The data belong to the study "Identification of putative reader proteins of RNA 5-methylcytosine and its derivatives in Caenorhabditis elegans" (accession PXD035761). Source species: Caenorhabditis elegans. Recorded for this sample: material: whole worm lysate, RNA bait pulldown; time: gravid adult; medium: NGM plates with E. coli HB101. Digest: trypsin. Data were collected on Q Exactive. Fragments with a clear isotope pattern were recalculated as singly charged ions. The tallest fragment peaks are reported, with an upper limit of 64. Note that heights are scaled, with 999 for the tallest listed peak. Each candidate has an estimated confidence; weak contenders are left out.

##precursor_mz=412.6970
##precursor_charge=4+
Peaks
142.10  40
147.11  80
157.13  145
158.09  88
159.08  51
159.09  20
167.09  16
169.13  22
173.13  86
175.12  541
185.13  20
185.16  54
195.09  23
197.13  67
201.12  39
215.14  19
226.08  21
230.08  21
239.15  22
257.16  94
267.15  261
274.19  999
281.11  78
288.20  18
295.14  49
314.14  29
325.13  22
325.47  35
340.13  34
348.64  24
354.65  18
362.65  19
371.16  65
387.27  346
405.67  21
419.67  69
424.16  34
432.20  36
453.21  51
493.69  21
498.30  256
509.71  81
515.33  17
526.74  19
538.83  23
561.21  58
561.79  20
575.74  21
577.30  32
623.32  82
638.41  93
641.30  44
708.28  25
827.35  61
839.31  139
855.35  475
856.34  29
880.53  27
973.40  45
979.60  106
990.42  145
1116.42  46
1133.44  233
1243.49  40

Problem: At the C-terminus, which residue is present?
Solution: R, arginine.

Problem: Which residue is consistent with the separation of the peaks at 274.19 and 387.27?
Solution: Observed 113.08, residue mass 113.08, matched to leucine or isoleucine (L/I).

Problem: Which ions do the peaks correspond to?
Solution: y1-NH3+ (158.09); int. HG-CO (167.09); y1+ (175.12); int. HG (195.09); int. DN (230.08); y2-NH3+ (257.16); a2+ (267.15); y2+ (274.19); b2+ (295.14); b6++ (371.16); y3+ (387.27); b7-NH3++ (419.67); int. GHDN (424.16); b3+ (432.20); y4-NH3+ (498.30); b8++ (509.71); y4+ (515.33); a7+ (827.35); b7+ (855.35); b9-NH3+ (1116.42); b9+ (1133.44); b10-H2O+ (1243.49)

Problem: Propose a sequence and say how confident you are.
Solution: FFHGHDNYDQLVR (prob. 0.99)

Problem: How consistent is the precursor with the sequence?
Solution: That is an error of -0.1 ppm, since the calculated m/z is 412.6970.

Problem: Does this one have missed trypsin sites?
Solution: No, none.

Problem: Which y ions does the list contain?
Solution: y1, y2, y3 and y4.